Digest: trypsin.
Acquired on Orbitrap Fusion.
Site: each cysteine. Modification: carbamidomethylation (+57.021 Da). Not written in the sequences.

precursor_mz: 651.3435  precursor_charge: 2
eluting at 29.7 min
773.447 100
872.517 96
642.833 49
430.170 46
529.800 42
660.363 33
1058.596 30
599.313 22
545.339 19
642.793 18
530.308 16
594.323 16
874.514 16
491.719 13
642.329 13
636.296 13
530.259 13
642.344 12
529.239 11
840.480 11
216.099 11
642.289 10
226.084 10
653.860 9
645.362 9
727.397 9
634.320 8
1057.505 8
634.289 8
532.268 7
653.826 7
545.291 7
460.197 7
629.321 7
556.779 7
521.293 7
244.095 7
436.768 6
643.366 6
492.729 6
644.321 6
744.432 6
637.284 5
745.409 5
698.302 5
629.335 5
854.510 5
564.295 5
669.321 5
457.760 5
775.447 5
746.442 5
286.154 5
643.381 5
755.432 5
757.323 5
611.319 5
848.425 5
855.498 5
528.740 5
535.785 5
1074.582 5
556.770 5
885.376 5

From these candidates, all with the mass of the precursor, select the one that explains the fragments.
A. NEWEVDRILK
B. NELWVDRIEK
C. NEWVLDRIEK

C, NEWVLDRIEK. Counting the matched b and y ions gives 7 for A, 7 for B and 12 for C.

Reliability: 99%
What each peak is:
mz,ion
773.447,y6
872.517,y7
642.833,parent-17^2+
430.170,b3
529.800,y8^2+
660.363,y5
1058.596,y8
545.339,y4
594.323,y9^2+
642.329,b5
642.344,parent-18^2+
529.239,b4
216.099,a2
226.084,b2-18
521.293,y8-17^2+
244.095,b2
436.768,y7^2+
854.510,y7-18
286.154,internal WV
755.432,y6-18
855.498,y7-17